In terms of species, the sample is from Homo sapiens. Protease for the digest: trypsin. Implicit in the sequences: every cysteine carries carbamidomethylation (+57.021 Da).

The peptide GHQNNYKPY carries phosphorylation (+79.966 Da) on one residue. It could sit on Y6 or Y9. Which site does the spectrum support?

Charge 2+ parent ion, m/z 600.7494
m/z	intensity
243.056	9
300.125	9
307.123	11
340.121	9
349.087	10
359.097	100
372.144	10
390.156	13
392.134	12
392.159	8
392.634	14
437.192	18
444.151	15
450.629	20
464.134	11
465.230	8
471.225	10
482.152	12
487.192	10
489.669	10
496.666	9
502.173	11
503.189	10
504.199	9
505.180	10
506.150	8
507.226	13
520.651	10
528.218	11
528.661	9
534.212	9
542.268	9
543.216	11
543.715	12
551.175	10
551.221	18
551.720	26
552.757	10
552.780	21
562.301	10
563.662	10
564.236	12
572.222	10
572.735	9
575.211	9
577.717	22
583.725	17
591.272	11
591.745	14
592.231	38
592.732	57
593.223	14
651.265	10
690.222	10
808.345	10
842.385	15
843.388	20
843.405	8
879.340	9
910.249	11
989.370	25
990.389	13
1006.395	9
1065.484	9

The modified site is Y9, giving GHQNNYKPY(ph). Modification at Y9 explains y2 at 359.097, y3 at 487.192 and b7 at 842.385; modification at Y6 does not.

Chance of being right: 98%
Peak labels: 359.097 = y2; 592.231 = precursor-NH3^2+; 989.370 = y7-NH3; 842.385 = b7; 487.192 = y3; 1006.395 = y7